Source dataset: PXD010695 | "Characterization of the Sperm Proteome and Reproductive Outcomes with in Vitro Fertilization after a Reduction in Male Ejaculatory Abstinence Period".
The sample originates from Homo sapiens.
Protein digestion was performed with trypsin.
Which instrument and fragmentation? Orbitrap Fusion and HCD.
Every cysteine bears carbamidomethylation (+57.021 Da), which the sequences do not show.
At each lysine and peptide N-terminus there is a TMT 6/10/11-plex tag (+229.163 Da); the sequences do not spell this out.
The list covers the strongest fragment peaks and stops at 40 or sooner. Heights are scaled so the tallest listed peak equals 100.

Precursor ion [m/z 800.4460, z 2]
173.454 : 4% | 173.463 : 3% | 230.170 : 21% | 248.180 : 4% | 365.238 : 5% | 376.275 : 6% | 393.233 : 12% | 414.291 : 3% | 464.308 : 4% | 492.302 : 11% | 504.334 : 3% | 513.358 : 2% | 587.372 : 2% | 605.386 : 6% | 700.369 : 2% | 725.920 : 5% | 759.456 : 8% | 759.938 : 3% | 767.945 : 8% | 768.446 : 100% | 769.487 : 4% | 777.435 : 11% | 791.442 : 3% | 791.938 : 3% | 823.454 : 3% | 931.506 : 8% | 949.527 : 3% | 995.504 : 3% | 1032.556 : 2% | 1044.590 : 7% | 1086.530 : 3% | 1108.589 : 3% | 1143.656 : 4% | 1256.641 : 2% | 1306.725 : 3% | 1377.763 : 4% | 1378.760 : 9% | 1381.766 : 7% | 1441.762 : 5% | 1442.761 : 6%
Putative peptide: YVLGDTAM[Oxidation]QK, very high, 99%
Chemical formula: C65[13C]8H120N14[15N]2O21S | Theoretical neutral mass: 1598.8744 Da | Mass error: +1.9 ppm | Bond coverage: 7 of 9 | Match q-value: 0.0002 | From protein: Ubiquitin-like modifier-activating enzyme 6 (UBA6, A0AVT1) | Protein's organism: Homo sapiens | Neutral mass: 1598.877 Da
Peak annotations:
768.446 p-CH4SO++
230.170 cleaved tag
393.233 b1
777.435 b5
492.302 b2
931.506 b7-H2O
759.456 y5-CH4SO
1044.590 y8-CH4SO
376.275 y1
605.386 b3
365.238 a1
1143.656 y9-CH4SO
464.308 a2
995.504 y7
504.334 y2
949.527 b7
791.938 p-NH3++
823.454 y5
791.442 p-H2O++
1108.589 y8
1032.556 b8-CH4SO
587.372 b3-H2O